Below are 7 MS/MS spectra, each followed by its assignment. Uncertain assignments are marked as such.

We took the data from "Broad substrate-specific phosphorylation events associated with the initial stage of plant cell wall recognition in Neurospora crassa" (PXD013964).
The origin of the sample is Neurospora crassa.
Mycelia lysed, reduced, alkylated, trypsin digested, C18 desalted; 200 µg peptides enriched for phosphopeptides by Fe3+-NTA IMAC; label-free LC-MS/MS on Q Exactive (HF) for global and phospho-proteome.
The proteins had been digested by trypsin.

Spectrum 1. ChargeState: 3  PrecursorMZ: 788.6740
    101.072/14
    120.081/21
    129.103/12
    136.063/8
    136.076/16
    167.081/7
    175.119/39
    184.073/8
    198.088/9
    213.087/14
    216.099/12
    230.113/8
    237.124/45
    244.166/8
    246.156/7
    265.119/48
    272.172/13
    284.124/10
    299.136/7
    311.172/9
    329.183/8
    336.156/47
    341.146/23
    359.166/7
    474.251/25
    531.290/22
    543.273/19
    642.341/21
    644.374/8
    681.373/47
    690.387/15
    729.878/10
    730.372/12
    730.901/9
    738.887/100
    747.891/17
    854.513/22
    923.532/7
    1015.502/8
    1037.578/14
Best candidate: TYALPDQFEADSGTQVS[+79.9663]PMAR
Posterior probability: 0.90
Next best: -
Precursor error: -5.9 ppm; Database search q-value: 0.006; Protein's organism: Neurospora crassa; Precursor neutral mass: 2363.000 Da
Fragment ions: Imm-Q 101.072; Imm-F 120.081; Imm-Y 136.076; y1 175.119; a2 237.124; y2 246.156; b2 265.119; internal TQV-H2O 311.172; internal TQV 329.183; b3 336.156; internal PDQ 341.146; y4 474.251; y5-H3PO4 543.273; y6-H3PO4 642.341; y10-H3PO4 1015.502

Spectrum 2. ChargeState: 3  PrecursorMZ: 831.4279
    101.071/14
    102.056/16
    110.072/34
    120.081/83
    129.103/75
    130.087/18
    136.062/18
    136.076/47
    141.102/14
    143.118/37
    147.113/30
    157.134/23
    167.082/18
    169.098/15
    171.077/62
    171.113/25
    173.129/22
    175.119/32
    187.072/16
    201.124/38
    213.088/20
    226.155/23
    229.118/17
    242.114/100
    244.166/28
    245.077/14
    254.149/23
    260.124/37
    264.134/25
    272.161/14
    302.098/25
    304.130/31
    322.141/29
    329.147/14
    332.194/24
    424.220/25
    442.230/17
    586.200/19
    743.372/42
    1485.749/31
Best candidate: STAISLYGTLPDEEDIKDIVGQK
Posterior probability: 0.60
Next best: -
Precursor neutral mass: 2491.262 Da
Fragment ions: Imm-Q 101.071; Imm-E 102.056; y1-H2O 129.103; y1-NH3 130.087; Imm-Y 136.076; y1 147.113; b2-H2O 171.077; b3-H2O 242.114; internal AIS-H2O 254.149; b3 260.124; internal AIS 272.161; internal YGT-H2O 304.130; internal YGT 322.141; y3 332.194; b5-H2O 442.230; internal PDEED 586.200; y13++ 743.372; y13 1485.749

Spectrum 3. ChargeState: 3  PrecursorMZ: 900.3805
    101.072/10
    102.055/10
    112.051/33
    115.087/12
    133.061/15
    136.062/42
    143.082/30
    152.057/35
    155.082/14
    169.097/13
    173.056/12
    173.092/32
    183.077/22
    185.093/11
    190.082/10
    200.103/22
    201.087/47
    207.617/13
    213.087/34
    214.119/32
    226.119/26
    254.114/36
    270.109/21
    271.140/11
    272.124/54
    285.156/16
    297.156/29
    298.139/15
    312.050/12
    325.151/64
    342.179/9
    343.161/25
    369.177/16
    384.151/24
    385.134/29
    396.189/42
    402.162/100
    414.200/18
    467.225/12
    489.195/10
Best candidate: EAAAAAQAGT[+79.9663]PTTSHSHQEINGSPDGN
Posterior probability: 0.25
Next best: EAAAAAQAGTPTTSHS[+79.9663]HQEINGSPDGN - 0.15; EAAAAAQAGTPTTS[+79.9663]HSHQEINGSPDGN - 0.15; EAAAAAQAGTPTTSHSHQEINGS[+79.9663]PDGN - 0.15
Too few site-determining ions to place the modification firmly.
Precursor neutral mass: 2698.120 Da
Fragment ions, taking the likeliest candidate: Imm-Q 101.072; a1 102.055; internal AA-CO 115.087; y1 133.061; internal AA 143.082; y2-NH3 173.056; a2 173.092; b2-H2O 183.077; internal SP 185.093; y2 190.082; internal AQ 200.103; b2 201.087; internal PD 213.087; internal AAA 214.119; b3-H2O 254.114; internal PDG 270.109; internal AAQ 271.140; b3 272.124; internal ING 285.156; b4-H2O 325.151; internal AAAQ 342.179; b4 343.161; y4-H2O 384.151; y4-NH3 385.134; b5-H2O 396.189; y4 402.162; b5 414.200; b6-H2O 467.225; y5 489.195

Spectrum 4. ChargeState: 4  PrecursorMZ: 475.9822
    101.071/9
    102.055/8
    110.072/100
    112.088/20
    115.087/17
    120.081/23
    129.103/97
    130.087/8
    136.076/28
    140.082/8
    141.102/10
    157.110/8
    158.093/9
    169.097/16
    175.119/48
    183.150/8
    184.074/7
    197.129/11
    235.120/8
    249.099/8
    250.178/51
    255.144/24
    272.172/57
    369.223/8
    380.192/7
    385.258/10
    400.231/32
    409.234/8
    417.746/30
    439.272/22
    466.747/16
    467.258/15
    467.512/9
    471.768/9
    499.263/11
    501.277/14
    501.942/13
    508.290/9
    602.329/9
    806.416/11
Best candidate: KLEHVSS[+79.9663]PHGFTTGAPR
Posterior probability: 0.65
Next best: KLEHVS[+79.9663]SPHGFTTGAPR - 0.20
Too few site-determining ions to place the modification firmly.
Protein's organism: Neurospora crassa; Precursor neutral mass: 1899.900 Da
Fragment ions, taking the likeliest candidate: Imm-E 102.055; Imm-H 110.072; Imm-R-NH3 112.088; Imm-F 120.081; internal AP-CO 141.102; y1-H2O 157.110; y1-NH3 158.093; internal AP 169.097; y1 175.119; internal PH 235.120; y2-NH3 255.144; y2 272.172; internal LEH 380.192; y4 400.231; b9-H3PO4++ 499.263; y5 501.277; b4 508.290; y6 602.329; y8 806.416

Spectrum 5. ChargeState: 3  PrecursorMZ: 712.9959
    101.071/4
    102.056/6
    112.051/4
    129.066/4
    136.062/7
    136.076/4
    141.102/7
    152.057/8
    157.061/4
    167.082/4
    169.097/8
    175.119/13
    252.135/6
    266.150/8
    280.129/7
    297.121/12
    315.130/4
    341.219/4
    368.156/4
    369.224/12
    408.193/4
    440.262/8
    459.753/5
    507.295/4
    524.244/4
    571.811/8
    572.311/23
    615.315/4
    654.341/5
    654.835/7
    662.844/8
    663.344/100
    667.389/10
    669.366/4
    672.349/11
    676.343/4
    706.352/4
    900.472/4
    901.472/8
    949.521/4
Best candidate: TSSPLSKTDSDAPT[+79.9663]PAPAASR
Posterior probability: 0.30
Next best: TSS[+79.9663]PLSKTDSDAPTPAPAASR - 0.15; TSSPLSKTDS[+79.9663]DAPTPAPAASR - 0.05
Too few site-determining ions to place the modification firmly.
Precursor neutral mass: 2135.966 Da
Fragment ions, taking the likeliest candidate: y1 175.119; y6 572.311; y7 669.366

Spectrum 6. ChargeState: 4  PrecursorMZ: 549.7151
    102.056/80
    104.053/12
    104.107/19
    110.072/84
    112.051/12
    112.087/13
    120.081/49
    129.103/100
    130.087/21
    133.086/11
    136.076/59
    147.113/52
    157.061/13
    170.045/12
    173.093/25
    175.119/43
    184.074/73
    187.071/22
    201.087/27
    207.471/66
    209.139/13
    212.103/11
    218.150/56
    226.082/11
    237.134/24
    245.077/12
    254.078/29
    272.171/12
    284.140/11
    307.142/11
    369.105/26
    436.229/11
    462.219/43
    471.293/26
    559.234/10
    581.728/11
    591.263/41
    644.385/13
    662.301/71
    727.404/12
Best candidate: KHHAES[+79.9663]SSSSDDGEAEDEAK
Posterior probability: 0.20
Next best: KHHAESS[+79.9663]SSSDDGEAEDEAK - 0.20; KHHAESSS[+79.9663]SSDDGEAEDEAK - 0.20; KHHAESSSS[+79.9663]SDDGEAEDEAK - 0.15
Too few site-determining ions to place the modification firmly.
Precursor neutral mass: 2194.831 Da
Fragment ions, taking the likeliest candidate: Imm-E 102.056; Imm-H 110.072; y1-H2O 129.103; y1-NH3 130.087; y1 147.113; y2 218.150; y4 462.219; y5 591.263; y6 662.301

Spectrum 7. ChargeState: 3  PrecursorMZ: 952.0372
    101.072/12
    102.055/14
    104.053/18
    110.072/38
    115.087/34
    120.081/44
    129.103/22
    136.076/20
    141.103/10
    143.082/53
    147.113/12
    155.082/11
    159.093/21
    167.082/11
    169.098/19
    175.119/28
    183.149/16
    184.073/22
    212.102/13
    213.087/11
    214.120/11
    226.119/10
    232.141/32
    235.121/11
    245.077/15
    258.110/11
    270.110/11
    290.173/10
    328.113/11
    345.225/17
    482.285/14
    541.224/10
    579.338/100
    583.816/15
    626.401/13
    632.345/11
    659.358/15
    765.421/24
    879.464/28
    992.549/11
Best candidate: AAADT[+79.9663]EDEEDMGDEGDMLNWPHLGR
Posterior probability: 0.90
Next best: -
Precursor error: +0.1 ppm; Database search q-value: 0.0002; Protein's organism: Neurospora crassa; Precursor neutral mass: 2853.090 Da
Fragment ions: Imm-E 102.055; Imm-M 104.053; Imm-H 110.072; a2 115.087; b2 143.082; Imm-W 159.093; y1 175.119; b3 214.120; y2 232.141; internal PH 235.121; internal ED 245.077; internal AAD 258.110; y5++ 290.173; y3 345.225; y4 482.285; b6-H3PO4 541.224; y5 579.338; y6 765.421; y7 879.464; y8 992.549